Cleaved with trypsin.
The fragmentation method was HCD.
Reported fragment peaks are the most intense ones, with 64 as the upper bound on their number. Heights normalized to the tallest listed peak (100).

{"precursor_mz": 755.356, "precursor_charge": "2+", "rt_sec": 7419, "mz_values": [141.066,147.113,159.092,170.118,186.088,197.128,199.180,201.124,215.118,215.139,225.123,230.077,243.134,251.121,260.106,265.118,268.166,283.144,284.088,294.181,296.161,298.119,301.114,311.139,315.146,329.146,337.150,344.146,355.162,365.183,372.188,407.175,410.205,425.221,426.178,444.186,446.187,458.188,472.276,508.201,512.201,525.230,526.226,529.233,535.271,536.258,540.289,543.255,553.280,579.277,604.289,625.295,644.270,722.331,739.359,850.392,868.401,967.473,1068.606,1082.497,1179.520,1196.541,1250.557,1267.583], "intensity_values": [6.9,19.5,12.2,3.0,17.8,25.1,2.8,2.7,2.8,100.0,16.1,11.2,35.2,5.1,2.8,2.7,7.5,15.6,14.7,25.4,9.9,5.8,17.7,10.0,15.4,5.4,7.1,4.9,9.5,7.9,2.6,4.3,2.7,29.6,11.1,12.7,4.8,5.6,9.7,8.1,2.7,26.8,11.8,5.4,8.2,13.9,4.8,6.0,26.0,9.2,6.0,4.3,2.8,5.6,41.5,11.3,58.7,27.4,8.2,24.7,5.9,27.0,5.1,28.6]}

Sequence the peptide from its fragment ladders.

Precursor neutral mass is 1508.697 Da (m/z 755.356, charge state 2+).

y ions read from the C-terminal end; the starting point is water plus a proton (19.018):
y1 147.113: +128.095 = K
y2 294.181: +147.068 = F
y3 425.221: +131.040 = M
y4 553.280: +128.059 = Q
y5 739.359: +186.079 = W
y6 868.401: +129.042 = E
y7 967.473: +99.072 = V
y8 1082.497: +115.024 = D
y9 1196.541: +114.044 = N
y10 1267.583: +71.042 = A
The gap from the last y ion to the whole peptide (MH+) is 242.12, which corresponds to a gap consistent with E + L/I, or K + N

The steps fix [gap 242.12]ANDVEWQMFK, where a mass stands for residues that they leave open.

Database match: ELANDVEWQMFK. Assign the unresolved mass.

- EL: calculated 242.127, observed 242.12
Peptide mass: 1508.697 Da (calculated).

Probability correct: 99%
Fragment annotation: y1 147.113 | y2 294.181 | y3 425.221 | y4 553.280 | y5 739.359 | y6 868.401 | y7 967.473 | y8 1082.497 | y9 1196.541 | y10 1267.583 | b2 243.134 | y4-H2O 535.271 | y4-NH3 536.258 | y5-NH3 722.331 | y6-H2O 850.392 | y9-NH3 1179.520 | y10-NH3 1250.557 | b2-H2O 225.123 | b3-H2O 296.161 | b4-H2O 410.205 | b5-H2O 525.230 | a2 215.139 | AN internal 186.088 | ND internal 230.077 | QM internal 260.106 | AND internal 301.114 | WQ internal 315.146 | NDV internal 329.146 | DVE internal 344.146 | QMF internal 407.175 | EWQ-H2O internal 426.178 | EWQ internal 444.186 | WQM internal 446.187 | NDVE internal 458.188 | VEWQ internal 543.255 | Imm-W 159.092